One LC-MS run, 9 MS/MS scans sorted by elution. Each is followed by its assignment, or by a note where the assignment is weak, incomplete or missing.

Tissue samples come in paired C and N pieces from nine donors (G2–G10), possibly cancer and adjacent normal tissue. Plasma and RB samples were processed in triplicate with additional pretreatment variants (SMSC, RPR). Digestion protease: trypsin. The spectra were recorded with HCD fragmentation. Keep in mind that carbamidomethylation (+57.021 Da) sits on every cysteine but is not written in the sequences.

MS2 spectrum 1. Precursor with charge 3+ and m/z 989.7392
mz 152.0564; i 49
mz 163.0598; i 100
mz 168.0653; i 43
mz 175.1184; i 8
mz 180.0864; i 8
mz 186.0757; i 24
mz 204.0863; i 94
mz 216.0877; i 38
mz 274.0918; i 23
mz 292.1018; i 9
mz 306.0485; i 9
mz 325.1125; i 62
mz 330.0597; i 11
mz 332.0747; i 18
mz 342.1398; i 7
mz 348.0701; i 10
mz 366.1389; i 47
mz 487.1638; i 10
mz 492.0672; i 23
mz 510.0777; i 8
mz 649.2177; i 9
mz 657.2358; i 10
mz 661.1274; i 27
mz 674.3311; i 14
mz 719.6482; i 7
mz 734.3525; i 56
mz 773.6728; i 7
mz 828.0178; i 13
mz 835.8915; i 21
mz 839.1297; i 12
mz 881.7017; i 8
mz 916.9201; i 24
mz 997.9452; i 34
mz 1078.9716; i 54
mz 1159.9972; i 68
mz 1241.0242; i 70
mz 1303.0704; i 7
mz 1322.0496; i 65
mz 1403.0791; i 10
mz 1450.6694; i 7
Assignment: unknown
Precursor neutral mass: 2966.196 Da

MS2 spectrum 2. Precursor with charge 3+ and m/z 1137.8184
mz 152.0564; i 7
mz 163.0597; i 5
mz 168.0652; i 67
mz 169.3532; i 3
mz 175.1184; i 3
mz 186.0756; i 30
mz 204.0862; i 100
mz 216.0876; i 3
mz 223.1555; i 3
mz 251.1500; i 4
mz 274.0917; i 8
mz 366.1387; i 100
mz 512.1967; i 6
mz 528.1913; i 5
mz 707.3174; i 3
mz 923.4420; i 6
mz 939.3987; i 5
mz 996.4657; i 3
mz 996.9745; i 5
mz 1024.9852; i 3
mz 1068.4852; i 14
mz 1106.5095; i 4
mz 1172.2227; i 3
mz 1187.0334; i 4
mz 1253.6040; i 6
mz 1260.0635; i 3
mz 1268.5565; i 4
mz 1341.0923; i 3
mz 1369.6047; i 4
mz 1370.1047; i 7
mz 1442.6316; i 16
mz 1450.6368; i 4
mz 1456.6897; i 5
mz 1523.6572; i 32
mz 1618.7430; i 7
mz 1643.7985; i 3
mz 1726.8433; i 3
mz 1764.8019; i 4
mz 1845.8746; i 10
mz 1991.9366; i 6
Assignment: no confident match
Precursor neutral mass: 3410.433 Da

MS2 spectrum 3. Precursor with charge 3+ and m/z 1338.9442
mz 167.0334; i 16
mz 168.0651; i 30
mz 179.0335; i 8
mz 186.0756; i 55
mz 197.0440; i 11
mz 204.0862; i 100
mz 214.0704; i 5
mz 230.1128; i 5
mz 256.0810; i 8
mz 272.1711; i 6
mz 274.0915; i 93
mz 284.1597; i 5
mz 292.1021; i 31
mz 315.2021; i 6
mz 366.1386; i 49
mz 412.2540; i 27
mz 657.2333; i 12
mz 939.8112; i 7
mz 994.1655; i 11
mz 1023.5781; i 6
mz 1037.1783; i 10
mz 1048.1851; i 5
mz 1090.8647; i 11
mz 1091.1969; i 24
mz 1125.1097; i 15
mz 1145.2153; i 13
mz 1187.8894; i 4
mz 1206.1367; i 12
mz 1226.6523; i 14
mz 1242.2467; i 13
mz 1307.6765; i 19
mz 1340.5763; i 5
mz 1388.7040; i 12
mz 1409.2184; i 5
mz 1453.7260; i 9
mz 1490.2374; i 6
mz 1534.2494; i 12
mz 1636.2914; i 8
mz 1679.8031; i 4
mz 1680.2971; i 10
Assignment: not identified
Precursor neutral mass: 4013.811 Da

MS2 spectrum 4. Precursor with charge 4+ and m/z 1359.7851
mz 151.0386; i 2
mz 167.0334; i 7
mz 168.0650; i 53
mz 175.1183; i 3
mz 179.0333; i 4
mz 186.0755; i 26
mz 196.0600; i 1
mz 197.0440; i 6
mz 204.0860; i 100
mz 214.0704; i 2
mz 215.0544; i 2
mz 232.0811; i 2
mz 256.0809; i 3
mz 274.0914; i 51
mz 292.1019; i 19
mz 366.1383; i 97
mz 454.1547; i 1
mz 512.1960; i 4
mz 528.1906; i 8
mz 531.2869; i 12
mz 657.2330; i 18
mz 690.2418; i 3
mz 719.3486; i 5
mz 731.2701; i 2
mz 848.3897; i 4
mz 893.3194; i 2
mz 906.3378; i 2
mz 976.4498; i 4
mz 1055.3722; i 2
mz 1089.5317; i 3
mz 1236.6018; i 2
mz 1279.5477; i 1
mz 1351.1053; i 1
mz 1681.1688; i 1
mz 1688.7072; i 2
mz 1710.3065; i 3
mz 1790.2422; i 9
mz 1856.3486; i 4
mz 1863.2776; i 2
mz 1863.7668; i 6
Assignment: SCGECIQAGPNCGWCTN[+2059.7349]STFLQEGMPTSAR (90%)
Modifications: an N-glycan of composition HexNAc4Hex5Fuc1NeuAc1 on N17
Bond coverage: 8 of 29
Precursor neutral mass: 5435.111 Da
Ions assigned:
168.0650 → oxonium HexNAc-2H2O
175.1183 → y1
186.0755 → oxonium HexNAc-H2O
204.0860 → oxonium HexNAc
274.0914 → oxonium NeuAc-H2O
292.1019 → oxonium NeuAc
366.1383 → oxonium HexHexNAc
512.1960 → oxonium HexHexNAcFuc
528.1906 → oxonium Hex2HexNAc
531.2869 → y5
657.2330 → oxonium HexHexNAcNeuAc
719.3486 → y7
848.3897 → y8
906.3378 → b8
976.4498 → y9
1089.5317 → y10
1236.6018 → y11
1688.7072 → Y0++
1790.2422 → Y1++
1863.2776 → Y1+Fuc++
1863.7668 → Y1+Fuc++ iso1

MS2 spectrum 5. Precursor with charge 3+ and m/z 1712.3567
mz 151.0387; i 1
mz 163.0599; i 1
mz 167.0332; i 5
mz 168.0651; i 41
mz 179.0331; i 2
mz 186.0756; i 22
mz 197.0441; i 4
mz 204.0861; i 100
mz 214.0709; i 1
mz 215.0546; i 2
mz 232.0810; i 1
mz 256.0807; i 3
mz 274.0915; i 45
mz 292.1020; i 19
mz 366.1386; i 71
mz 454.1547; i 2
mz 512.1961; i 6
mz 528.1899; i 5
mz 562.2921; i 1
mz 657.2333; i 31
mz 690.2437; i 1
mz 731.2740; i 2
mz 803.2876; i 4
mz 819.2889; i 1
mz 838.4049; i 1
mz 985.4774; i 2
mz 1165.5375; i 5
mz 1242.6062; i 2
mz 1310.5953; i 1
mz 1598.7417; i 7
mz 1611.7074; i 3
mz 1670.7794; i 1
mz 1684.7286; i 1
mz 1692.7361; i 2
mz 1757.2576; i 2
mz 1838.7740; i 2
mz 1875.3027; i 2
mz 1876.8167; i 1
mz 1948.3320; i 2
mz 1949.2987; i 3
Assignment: no confident match
Precursor neutral mass: 5134.048 Da

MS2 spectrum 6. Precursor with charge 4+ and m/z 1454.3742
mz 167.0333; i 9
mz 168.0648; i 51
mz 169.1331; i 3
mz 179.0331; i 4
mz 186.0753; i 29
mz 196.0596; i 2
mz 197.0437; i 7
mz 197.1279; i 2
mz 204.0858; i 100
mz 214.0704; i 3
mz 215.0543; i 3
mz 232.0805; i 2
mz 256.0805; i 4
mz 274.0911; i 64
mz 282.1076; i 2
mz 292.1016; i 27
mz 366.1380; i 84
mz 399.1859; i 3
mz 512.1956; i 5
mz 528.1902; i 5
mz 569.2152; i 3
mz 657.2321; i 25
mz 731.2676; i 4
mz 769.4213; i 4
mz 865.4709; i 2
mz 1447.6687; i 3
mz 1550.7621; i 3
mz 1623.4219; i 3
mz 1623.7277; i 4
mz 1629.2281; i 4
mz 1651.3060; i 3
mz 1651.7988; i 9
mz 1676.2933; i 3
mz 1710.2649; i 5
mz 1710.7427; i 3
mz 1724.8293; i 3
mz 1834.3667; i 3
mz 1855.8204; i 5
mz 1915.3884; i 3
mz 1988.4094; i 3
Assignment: unassigned
Precursor neutral mass: 5813.468 Da

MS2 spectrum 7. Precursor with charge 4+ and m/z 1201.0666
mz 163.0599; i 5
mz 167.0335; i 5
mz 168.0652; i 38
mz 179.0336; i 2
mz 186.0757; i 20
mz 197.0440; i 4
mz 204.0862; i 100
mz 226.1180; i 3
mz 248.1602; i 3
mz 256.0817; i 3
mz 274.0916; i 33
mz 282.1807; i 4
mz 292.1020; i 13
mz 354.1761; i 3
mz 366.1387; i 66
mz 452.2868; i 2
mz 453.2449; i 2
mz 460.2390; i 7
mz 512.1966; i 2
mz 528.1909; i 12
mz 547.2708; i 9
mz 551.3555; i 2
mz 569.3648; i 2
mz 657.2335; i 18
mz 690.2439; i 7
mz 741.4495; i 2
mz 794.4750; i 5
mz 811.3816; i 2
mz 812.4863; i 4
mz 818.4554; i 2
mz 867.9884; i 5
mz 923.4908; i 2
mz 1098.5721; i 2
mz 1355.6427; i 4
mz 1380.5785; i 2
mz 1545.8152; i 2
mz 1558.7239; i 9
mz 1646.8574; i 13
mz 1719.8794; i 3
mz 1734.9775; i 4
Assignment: VTVLGVATAPQQVLSNGVPVSNFTYSPDTK with an N-glycan of about 1712 Da, composition not settled (90%)
Precursor neutral mass: 4800.237 Da
Ions assigned:
168.0652 → oxonium HexNAc-2H2O
186.0757 → oxonium HexNAc-H2O
204.0862 → oxonium HexNAc
226.1180 → PQ internal
248.1602 → y2
282.1807 → b3-H2O
354.1761 → PQQ internal
366.1387 → oxonium HexHexNAc
452.2868 → b5-H2O
453.2449 → PQQV internal
460.2390 → y4
512.1966 → oxonium HexHexNAcFuc
528.1909 → oxonium Hex2HexNAc
547.2708 → y5
551.3555 → b6-H2O
569.3648 → b6
741.4495 → b8
794.4750 → b9-H2O
811.3816 → y7
812.4863 → b9
1355.6427 → y12
1646.8574 → Y1++
1719.8794 → Y1+Fuc++
1734.9775 → b18

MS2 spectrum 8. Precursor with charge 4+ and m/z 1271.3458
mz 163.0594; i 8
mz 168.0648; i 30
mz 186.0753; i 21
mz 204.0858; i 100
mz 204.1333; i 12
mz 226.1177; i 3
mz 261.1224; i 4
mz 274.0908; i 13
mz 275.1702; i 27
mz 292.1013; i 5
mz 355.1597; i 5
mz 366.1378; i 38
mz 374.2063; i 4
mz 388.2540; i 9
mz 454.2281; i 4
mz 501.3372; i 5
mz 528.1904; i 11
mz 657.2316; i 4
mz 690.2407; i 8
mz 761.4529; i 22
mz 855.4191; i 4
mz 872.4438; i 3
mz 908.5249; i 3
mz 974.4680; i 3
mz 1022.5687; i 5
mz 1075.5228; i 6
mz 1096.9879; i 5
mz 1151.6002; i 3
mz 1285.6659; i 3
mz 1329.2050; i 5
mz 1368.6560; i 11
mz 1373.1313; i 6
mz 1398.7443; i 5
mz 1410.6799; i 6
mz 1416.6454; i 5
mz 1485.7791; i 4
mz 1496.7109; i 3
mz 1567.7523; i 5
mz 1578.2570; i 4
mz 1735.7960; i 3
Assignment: not identified
Precursor neutral mass: 5081.354 Da

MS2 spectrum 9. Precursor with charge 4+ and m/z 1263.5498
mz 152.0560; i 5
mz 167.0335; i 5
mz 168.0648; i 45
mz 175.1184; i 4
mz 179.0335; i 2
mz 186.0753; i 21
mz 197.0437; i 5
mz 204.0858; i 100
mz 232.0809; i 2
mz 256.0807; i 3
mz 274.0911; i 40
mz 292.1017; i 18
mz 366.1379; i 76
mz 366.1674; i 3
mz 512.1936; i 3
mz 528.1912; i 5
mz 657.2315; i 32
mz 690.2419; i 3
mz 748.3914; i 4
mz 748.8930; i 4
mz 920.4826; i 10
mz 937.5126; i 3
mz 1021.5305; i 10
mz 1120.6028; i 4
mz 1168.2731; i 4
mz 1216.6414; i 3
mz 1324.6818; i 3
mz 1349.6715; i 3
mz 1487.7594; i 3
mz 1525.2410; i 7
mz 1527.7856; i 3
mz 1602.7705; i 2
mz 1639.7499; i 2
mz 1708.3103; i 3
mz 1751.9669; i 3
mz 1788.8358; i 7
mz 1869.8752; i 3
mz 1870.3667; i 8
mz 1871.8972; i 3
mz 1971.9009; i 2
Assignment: ANLSSQALQMSLDYGFVTPLTSM[+15.9949]SIR, glycosylated (about 2205 Da of glycan, composition uncertain) (90%)
Precursor neutral mass: 5050.170 Da
Ions assigned:
168.0648 → oxonium HexNAc-2H2O
175.1184 → y1
186.0753 → oxonium HexNAc-H2O
204.0858 → oxonium HexNAc
274.0911 → oxonium NeuAc-H2O
292.1017 → oxonium NeuAc
366.1379 → oxonium HexHexNAc
528.1912 → oxonium Hex2HexNAc
657.2315 → oxonium HexHexNAcNeuAc
920.4826 → y8
1021.5305 → y9
1120.6028 → y10
1324.6818 → y12
1487.7594 → y13
1525.2410 → Y1++
1602.7705 → y14
1788.8358 → Y4++
1869.8752 → Y5++
1870.3667 → Y5++ iso1